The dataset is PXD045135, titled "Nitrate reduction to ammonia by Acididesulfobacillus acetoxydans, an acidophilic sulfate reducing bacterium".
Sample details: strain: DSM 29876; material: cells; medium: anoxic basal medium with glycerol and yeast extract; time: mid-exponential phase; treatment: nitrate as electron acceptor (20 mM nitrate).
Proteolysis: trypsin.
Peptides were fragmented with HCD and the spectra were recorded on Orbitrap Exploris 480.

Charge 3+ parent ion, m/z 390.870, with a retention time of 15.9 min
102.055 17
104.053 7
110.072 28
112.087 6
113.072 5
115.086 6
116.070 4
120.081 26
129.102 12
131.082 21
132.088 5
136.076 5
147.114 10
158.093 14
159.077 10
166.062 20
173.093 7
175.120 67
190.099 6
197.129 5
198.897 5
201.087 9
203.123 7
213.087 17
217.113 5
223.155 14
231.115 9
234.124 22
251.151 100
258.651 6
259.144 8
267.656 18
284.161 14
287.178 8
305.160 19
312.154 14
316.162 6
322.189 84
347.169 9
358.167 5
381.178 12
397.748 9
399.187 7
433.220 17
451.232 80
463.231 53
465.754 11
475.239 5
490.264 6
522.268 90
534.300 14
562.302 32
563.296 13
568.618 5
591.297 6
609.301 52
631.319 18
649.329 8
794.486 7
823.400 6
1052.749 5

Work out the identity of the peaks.
175.120 (y1 +R) | 322.189 (y2 +F) | 451.232 (y3 +E) | 522.268 (y4 +A) | 609.301 (y5 +S) | 823.400 (y7 +DV) | 251.151 (b2 +LH) | 463.231 (b4 +PD) | 562.302 (b5 +V) | 649.329 (b6 +S) | 158.093 (y1-NH3) | 305.160 (y2-NH3) | 433.220 (y3-H2O) | 217.113 (y3-H2O²⁺) | 591.297 (y5-H2O) | 631.319 (b6-H2O) | 316.162 (b6-H2O²⁺) | 223.155 (a2) | 131.082 (internal SA-CO) | 159.077 (internal SA) | 173.093 (internal AE-CO) | 201.087 (internal AE) | 213.087 (internal PD) | 399.187 (internal PDVS) | 102.055 (imm E) | 110.072 (imm H) | 112.087 (imm R-NH3) | 120.081 (imm F)

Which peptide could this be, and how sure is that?
LHPDVSAEFR (99%)

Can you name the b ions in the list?
b2, b4, b5 and b6.

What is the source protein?
Large ribosomal subunit protein bL9 (rplI, A0A8S0Y1P9), residues 133 to 142.

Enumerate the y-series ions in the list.
y1, y2, y3, y4, y5 and y7.